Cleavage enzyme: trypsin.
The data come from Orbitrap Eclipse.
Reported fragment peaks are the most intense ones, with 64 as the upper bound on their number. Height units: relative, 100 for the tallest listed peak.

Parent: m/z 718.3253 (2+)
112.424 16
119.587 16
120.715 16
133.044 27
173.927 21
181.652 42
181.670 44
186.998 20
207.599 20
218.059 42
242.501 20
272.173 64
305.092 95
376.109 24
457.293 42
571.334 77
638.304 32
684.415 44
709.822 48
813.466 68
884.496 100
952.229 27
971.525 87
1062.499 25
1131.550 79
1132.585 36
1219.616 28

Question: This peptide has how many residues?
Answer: The peptide is 13 residues long.

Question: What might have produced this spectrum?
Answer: C[Carbamidomethyl]GSC[Carbamidomethyl]SAEINGKPR
Confidence in the match: 0.99
Close rivals: none found

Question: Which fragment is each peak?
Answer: y2 +PR (272.173), y4 +GK (457.293), y5 +N (571.334), y6 +I (684.415), y7 +E (813.466), y8 +A (884.496), y9 +S (971.525), y10 +C[Carbamidomethyl] (1131.550), y12++ +GS (638.304), b2 +C[Carbamidomethyl]G (218.059), b3 +S (305.092), a1 (133.044), p-NH3++ (709.822)

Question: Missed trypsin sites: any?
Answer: No missed sites.